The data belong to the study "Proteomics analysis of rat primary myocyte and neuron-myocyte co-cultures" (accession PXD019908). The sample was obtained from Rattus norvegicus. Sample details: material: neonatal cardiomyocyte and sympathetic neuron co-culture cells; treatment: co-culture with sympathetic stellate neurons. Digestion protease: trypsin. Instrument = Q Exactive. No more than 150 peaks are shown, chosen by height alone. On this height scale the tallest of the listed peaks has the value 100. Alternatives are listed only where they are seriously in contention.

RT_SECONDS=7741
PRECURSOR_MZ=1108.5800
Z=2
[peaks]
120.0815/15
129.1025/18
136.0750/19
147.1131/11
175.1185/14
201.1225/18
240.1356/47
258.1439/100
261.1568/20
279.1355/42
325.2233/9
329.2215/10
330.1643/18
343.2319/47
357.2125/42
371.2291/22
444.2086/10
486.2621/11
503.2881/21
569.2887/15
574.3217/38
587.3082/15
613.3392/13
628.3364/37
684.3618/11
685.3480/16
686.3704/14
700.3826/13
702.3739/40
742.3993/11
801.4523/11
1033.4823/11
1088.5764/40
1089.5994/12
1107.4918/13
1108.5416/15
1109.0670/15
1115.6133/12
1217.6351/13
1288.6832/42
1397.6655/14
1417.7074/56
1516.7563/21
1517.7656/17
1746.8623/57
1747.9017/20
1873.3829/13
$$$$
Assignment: ISGLVTEVESLTDAVQALENK (very strong)
Monoisotopic mass: 2215.1584 Da; Precursor error: -5.8 ppm; Share of listed intensity explained: 67%; Observed mass: 2215.145 Da; Residues whose order the peaks leave open: I1-S2, T6-E7, S10-L11, T12-A14, L18-E19
Fragment assignments: {"147.1131": "y1 +K", "261.1568": "y2 +N", "503.2881": "y4 +LE", "574.3217": "y5 +A", "702.3739": "y6 +Q", "801.4523": "y7 +V", "1088.5764": "y10 +TDA", "1288.6832": "y12 +SL", "1417.7074": "y13 +E", "1516.7563": "y14 +V", "1746.8623": "y16 +TE", "201.1225": "b2 +IS", "258.1439": "b3 +G", "371.2291": "b4 +L", "700.3826": "b7 +VTE", "129.1025": "y1-H2O", "486.2621": "y4-NH3", "684.3618": "y6-H2O", "685.3480": "y6-NH3", "240.1356": "b3-H2O", "343.2319": "a4", "330.1643": "int(VTE)", "357.2125": "int(SGLV)", "1517.7656": "y14 13C"}